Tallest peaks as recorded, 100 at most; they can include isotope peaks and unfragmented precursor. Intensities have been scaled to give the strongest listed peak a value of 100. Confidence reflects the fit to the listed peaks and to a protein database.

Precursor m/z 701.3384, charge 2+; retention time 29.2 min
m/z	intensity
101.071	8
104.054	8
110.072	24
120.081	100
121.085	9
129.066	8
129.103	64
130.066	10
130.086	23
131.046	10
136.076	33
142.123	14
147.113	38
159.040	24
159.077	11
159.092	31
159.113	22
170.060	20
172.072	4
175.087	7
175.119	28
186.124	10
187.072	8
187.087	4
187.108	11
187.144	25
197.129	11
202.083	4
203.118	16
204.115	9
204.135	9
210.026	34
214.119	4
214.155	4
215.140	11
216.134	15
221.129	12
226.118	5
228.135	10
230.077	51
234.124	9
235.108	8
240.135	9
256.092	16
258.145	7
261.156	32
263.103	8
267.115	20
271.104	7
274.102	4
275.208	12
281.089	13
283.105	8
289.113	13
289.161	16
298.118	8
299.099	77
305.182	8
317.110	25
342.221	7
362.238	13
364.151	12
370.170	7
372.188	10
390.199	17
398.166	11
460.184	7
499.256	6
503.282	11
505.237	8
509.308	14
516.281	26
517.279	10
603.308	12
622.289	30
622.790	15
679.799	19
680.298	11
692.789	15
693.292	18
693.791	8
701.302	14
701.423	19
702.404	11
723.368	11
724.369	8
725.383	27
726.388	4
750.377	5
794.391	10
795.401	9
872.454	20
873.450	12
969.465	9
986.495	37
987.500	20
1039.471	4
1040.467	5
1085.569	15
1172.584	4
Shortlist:
1. [Carbamyl]-DASVNFSEFSKK - 99%
Modifications: carbamylation on the N-terminus | Mass error: +3.6 ppm | Explained intensity: 42% | Source protein: High mobility group protein B1 (HMGB1, P09429) | Order not fixed by the main ion series: S7-E8
Ions assigned: 120.081 = F immonium | 121.085 = F immonium iso1 | 129.103 = y1-H2O | 130.086 = y1-NH3 | 131.046 = a1 | 147.113 = y1 | 159.040 = b1 | 202.083 = a2 | 230.077 = b2 | 240.135 = internal ASV-H2O | 258.145 = internal ASV | 275.208 = y2 | 289.113 = a3 | 299.099 = b3-H2O | 317.110 = b3 | 362.238 = y3 | 364.151 = internal FSE | 372.188 = internal ASVN | 398.166 = b4-H2O | 509.308 = y4 | 725.383 = y6 | 726.388 = y6 iso1 | 872.454 = y7 | 873.450 = y7 iso1 | 969.465 = y8-NH3 | 986.495 = y8 | 987.500 = y8 iso1 | 1085.569 = y9

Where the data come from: The sample comes from Homo sapiens. The sample: material: lung tissue; clinical group: lung squamous cell carcinoma tumor; method: label-free LC-MS/MS, Q Exactive, basic reversed-phase fractionation; fraction: bRPLC fraction 10. Precursors were fragmented using HCD.